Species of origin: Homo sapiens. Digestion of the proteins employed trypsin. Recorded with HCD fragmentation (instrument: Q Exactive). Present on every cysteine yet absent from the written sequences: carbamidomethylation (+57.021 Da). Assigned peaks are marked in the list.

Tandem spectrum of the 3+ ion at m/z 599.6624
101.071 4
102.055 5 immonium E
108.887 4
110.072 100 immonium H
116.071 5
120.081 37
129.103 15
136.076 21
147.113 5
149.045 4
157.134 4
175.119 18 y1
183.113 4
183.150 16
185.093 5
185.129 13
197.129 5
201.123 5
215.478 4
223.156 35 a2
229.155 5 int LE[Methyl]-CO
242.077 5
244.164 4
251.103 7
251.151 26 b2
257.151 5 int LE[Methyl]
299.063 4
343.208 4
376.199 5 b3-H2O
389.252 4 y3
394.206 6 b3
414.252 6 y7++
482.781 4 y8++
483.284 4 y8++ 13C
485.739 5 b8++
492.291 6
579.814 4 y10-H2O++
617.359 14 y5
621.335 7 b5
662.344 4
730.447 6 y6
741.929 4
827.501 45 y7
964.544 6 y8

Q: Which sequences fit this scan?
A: HLE[Methyl]INPDHPIVETLR 90%